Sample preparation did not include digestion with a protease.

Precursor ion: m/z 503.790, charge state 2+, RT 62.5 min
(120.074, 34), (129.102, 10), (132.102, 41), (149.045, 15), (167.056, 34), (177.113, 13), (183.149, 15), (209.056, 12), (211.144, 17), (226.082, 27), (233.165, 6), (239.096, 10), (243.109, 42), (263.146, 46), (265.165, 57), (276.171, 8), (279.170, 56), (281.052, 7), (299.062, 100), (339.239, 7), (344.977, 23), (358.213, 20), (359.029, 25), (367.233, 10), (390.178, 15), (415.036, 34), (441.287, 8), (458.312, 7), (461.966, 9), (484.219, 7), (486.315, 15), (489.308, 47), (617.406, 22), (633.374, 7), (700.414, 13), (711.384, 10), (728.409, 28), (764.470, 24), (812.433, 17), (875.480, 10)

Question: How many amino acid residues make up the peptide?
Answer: It has 8 residues.

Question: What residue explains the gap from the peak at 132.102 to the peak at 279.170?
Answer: The residue mass of phenylalanine (F) is 147.068, which matches the gap of 147.068.

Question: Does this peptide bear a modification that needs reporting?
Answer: Negative.

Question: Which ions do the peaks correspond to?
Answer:
* 132.10 = y1
* 226.08 = b2-NH3
* 243.11 = b2
* 279.17 = y2
* 339.24 = internal KPI
* 358.21 = internal PIF
* 390.18 = b3
* 489.31 = y4
* 617.41 = y5
* 700.41 = a6
* 711.38 = b6-NH3
* 728.41 = b6
* 764.47 = y6
* 875.48 = b7

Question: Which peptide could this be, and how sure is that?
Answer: NQFKPIFL, near certain, 98%

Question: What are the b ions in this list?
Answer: b2, b3, b6 and b7.

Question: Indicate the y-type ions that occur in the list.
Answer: y1, y2, y4, y5 and y6.

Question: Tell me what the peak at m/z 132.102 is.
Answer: m/z 132.102 corresponds to y1, i.e. the last residue (L), charge 1+.